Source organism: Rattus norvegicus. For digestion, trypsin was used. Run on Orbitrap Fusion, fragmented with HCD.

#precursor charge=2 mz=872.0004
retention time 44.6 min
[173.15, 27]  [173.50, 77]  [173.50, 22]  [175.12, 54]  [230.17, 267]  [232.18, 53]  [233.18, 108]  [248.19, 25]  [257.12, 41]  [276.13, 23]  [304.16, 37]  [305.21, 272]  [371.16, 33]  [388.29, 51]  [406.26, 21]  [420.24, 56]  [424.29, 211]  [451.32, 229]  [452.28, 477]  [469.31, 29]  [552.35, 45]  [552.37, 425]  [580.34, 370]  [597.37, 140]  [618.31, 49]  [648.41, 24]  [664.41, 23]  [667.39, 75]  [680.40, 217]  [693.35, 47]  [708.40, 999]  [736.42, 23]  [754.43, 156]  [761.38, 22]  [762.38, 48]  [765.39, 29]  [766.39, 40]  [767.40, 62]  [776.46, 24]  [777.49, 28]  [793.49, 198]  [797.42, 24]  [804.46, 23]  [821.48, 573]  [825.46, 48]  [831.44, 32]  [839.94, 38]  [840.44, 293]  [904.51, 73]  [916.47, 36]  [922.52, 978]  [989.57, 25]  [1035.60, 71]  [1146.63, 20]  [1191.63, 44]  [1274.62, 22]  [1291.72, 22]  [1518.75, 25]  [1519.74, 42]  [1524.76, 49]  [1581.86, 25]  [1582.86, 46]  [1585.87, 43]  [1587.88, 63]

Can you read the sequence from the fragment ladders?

The precursor sits at m/z 872.0004 with charge 2+, so the neutral mass is 1741.986 Da.

The y ladder begins at 19.018 (water plus a proton) and is read from the C-terminus:
y1 451.32: +432.30 = K(+304.21)
y2 552.37: +101.05 = T
y3 667.39: +115.02 = D
y4 754.43: +87.04 = S
y5 825.46: +71.03 = A
y6 922.52: +97.06 = P
y7 1035.60: +113.08 = L/I
y9 1291.72: +256.12 = perhaps Q + Q
Spacing between the final y ion and MH+: 451.27 = F with the terminal +304.21

b series, reading in from the N-terminus, initial value a proton (1.007):
b1 452.28: +451.27 = F with the terminal +304.21
b2 580.34: +128.06 = Q
b3 708.40: +128.06 = Q
b4 821.48: +113.08 = L/I
b6 989.57: +168.09 = a gap, perhaps A + P
b8 1191.63: +202.06 = a gap, perhaps A + M, or D + S
Between the last b ion and the whole peptide (MH+ - H2O): 533.35 = a gap, perhaps K(+304.21) + T

Assigned peptide [+304.2071]-FQQIPASDTK[+304.2071], theoretical mass 1741.986 Da. Caveat: nothing in these steps tells L from I.

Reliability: 0.99
Peak labels: y(1) at 451.32; y(2) at 552.37; y(3) at 667.39; y(4) at 754.43; y(5) at 825.46; y(6) at 922.52; y(7) at 1035.60; y(9) at 1291.72; b(1) at 452.28; b(2) at 580.34; b(3) at 708.40; b(4) at 821.48; b(6) at 989.57; b(8) at 1191.63; y(4)-H2O at 736.42; y(6)-H2O at 904.51; y(8)-NH3 at 1146.63; b(4)-NH3 at 804.46; a(1) at 424.29; a(2) at 552.35; a(3) at 680.40; a(4) at 793.49; QQ internal at 257.12; PASD internal at 371.16; whole tag at 305.21